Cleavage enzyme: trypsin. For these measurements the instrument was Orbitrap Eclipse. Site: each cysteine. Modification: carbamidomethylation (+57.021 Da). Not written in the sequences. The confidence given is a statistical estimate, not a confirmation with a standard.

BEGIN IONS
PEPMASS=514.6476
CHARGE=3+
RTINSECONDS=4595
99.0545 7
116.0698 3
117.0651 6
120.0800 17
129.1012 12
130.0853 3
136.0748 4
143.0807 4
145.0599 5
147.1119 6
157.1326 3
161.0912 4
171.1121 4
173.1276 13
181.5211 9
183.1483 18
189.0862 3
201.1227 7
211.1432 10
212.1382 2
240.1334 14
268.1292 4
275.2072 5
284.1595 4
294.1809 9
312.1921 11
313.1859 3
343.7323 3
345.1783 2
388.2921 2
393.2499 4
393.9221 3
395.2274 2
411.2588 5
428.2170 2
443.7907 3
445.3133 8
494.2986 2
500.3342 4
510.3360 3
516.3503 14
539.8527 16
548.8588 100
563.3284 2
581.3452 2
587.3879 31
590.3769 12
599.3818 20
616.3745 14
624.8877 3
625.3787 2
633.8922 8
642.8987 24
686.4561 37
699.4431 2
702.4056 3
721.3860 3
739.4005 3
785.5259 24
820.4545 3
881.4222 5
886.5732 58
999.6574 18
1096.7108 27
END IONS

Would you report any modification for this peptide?
None.

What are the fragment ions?
147.1119: y1 | 275.2072: y2 | 388.2921: y3 | 445.3133: y4 | 516.3503: y5 | 587.3879: y6 | 686.4561: y7 | 343.7323: y7++ | 785.5259: y8 | 886.5732: y9 | 443.7907: y9++ | 999.6574: y10 | 500.3342: y10++ | 1096.7108: y11 | 548.8588: y11++ | 599.3818: y12++ | 642.8987: y13++ | 699.4431: y14++ | 145.0599: b2 | 345.1783: b4 | 129.1012: y1-H2O | 130.0853: y1-NH3 | 539.8527: y11-H2O++ | 590.3769: y12-H2O++ | 633.8922: y13-H2O++ | 240.1334: b3-H2O | 428.2170: b5-H2O | 739.4005: b8-H2O | 117.0651: a2 | 143.0807: int. AA | 161.0912: int. ST-CO | 171.1121: int. VA | 173.1276: int. SL-CO | 183.1483: int. PL-CO | 189.0862: int. ST | 201.1227: int. SL | 211.1432: int. PL | 294.1809: int. TPL-H2O | 312.1921: int. TPL | 313.1859: int. AAGL | 411.2588: int. PLTV

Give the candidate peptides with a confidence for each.
GSLSTPLTVVAAGLKK
Conf.: 99%
Other candidates: none close

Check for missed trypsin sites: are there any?
1 skipped, after K15.

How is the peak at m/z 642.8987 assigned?
What appears at m/z 642.8987 is y13++, namely the last 13 residues (STPLTVVAAGLKK), charge 2+.

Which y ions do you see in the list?
y1, y2, y3, y4, y5, y6, y7, y8, y9, y10, y11, y12, y13 and y14.